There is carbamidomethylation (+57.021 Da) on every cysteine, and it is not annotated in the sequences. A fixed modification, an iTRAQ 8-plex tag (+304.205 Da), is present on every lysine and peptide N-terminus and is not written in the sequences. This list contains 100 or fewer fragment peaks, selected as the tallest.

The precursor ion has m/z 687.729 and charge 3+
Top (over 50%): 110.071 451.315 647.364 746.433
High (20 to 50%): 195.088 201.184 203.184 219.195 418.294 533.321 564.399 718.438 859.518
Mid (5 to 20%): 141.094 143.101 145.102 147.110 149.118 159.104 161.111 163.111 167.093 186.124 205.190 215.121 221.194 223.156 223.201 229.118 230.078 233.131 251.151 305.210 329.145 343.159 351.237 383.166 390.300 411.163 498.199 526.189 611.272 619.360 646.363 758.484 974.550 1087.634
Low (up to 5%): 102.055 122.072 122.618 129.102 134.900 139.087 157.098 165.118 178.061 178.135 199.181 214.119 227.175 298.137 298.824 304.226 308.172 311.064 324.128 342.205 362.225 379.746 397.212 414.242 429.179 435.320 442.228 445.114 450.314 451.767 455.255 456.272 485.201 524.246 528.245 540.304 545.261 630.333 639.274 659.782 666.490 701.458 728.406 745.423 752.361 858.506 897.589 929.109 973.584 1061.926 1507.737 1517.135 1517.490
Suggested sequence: LDNVLLDSEGHIK 0.99
PTMs: only the fixed ones | Explained intensity: 65% | Bond coverage: 10 of 12 | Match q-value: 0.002 | Observed mass: 2060.165 Da
Peaks accounted for:
immonium E	102.06
immonium H	110.07
internal-GH-CO	167.09
internal-NV-CO	186.12
internal-GH	195.09
internal-LL-CO	199.18
internal-NV	214.12
internal-HI-CO	223.16
internal-LL	227.18
internal-LD	229.12
internal-DN	230.08
internal-HI	251.15
tag ion	305.21
internal-GHI	308.17
internal-EGH	324.13
internal-DNV	329.15
internal-LLD	342.21
y3²⁺	351.24
y4²⁺	379.75
a1	390.30
internal-SEGH	411.16
b1	418.29
internal-DNVL	442.23
y1	451.32
b2	533.32
y2	564.40
a3	619.36
b3-NH3	630.33
b3	647.36
y3	701.46
a4	718.44
b4	746.43
y4	758.48
b5	859.52
y6	974.55
b7	1087.63

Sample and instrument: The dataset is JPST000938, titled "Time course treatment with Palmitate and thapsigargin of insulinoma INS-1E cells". Sample from Rattus rattus. Conditions of this sample: material: INS-1E insulinoma cells; strain: INS-1E. Protein cleavage by trypsin. Spectra from LTQ Orbitrap Velos, fragmentation method HCD.